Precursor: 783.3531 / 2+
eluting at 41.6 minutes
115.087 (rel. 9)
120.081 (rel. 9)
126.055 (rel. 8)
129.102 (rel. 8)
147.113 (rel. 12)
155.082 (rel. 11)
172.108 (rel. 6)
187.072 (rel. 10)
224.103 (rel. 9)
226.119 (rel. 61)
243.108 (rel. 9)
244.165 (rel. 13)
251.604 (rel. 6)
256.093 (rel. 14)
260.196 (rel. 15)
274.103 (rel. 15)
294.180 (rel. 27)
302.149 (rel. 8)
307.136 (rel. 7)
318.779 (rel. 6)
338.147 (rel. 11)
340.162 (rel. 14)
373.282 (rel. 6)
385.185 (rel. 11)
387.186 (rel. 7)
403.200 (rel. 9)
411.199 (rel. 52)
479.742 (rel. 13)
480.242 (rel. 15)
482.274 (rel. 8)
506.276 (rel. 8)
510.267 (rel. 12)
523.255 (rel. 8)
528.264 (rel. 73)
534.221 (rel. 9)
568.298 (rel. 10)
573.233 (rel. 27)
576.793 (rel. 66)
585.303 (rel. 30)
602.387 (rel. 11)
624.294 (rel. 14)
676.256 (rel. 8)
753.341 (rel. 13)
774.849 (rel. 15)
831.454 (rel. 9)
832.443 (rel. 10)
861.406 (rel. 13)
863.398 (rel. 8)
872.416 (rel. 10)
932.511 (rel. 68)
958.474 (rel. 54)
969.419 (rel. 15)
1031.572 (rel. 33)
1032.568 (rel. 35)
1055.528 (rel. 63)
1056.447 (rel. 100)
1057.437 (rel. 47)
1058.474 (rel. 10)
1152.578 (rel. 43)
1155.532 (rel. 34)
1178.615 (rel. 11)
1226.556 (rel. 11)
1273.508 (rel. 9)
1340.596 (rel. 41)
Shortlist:
* PQNAVSSEETNDFK [99%]
Modifications: none | Chemical formula: C65H100N18O27 | Monoisotopic mass: 1564.7005 Da | Precursor mass error: -5.7 ppm | Cleavages seen: 10 of 13 | Protein's organism: Homo sapiens | Observed mass: 1564.692 Da | Order taken from the database: P1-Q2, S7-E8, N11-D12
Peak labels:
120.081	imm F
129.102	y1-H2O
147.113	y1
226.119	b2
294.180	y2
340.162	b3
411.199	b4
482.274	a5
510.267	b5
523.255	y4
624.294	y5
753.341	y6
774.849	p-NH3^2
969.419	y8
1056.447	y9
1226.556	y11
1340.596	y12

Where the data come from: Organism: Homo sapiens. MS2 fragmentation method: HCD.